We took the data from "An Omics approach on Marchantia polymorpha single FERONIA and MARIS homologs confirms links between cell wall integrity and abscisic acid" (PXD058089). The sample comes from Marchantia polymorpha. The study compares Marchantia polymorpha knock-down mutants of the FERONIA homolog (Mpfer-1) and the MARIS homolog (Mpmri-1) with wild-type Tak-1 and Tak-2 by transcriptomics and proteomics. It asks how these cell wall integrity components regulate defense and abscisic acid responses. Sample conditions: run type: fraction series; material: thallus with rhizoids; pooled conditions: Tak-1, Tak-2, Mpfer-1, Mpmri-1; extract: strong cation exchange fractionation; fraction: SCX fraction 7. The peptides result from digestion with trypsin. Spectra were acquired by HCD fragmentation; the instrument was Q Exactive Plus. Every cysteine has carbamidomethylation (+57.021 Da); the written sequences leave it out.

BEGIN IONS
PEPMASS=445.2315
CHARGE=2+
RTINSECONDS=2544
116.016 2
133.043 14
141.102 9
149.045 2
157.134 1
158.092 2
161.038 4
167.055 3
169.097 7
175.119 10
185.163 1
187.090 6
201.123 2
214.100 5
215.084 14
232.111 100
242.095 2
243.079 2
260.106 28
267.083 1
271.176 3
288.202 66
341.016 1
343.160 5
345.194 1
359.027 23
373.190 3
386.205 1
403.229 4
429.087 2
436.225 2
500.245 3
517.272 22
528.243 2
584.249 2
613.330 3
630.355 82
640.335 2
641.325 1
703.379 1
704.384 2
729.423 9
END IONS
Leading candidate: CVINDIR
P(correct): 99%
Not ruled out: -
Mods: only the fixed ones
Mass error: -0.3 ppm
Share of listed intensity explained: 80%
Peak assignments:
- a1, 133.043
- y1-NH3, 158.092
- y1, 175.119
- a2, 232.111
- b2-H2O, 242.095
- b2, 260.106
- y2-NH3, 271.176
- y2, 288.202
- int(IND), 343.160
- a3, 345.194
- b3, 373.190
- y3-NH3, 386.205
- y3, 403.229
- precursor-H2O^2, 436.225
- y4-NH3, 500.245
- y4, 517.272
- b5-H2O, 584.249
- y5-NH3, 613.330
- y5, 630.355
- y6, 729.423